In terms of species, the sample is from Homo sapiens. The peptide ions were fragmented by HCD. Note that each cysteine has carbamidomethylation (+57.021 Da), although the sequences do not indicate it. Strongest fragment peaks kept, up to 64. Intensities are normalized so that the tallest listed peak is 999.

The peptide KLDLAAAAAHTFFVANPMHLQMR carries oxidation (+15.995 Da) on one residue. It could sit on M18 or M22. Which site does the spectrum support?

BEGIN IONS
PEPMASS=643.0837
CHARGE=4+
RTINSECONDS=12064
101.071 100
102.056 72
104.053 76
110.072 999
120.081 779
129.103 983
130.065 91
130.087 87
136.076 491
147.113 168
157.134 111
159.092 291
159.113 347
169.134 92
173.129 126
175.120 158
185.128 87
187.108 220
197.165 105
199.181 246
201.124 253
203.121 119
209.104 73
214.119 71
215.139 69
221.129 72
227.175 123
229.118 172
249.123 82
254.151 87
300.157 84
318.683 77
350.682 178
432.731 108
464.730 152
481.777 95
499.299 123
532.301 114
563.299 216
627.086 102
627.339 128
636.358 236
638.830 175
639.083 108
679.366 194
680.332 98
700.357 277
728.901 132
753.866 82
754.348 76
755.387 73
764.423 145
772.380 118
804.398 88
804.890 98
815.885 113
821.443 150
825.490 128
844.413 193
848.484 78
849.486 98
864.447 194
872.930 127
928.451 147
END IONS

A fit to y5^2 at 350.682, y4 at 563.299 and y5 at 700.357 is obtained with M22 and not with M18. The position is M22, as in KLDLAAAAAHTFFVANPMHLQM(ox)R.

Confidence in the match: 99%
Peaks accounted for: immonium H 110.072; immonium F 120.081; y5 700.357; int. LD-CO 201.124; y5-CH4SO 636.358; y4 563.299; b13^2 679.366; y5^2 350.682; precursor-NH3^4 638.830; int. LD 229.118; y1 175.120; y7^2 464.730; b16^2 821.443; y7 928.451; b15^2 764.423; b14^2 728.901; b9 825.490; precursor-CH4SO^4 isotope 627.339; y14^2 872.930; y4-CH4SO 499.299; b11^2 532.301; int. LA-CO 157.134; y7-CH4SO^2 432.731; precursor-NH3^4 isotope 639.083; precursor-CH4SO^4 627.086; immonium Q 101.071; y11^2 680.332; b10^2 481.777; y13^2 804.398; int. LA 185.128; int. DLA 300.157; y12^2 753.866; int. TF 249.123; y5-CH4SO^2 318.683; immonium M 104.053; int. AH 209.104; int. TF-CO 221.129; int. AAA 214.119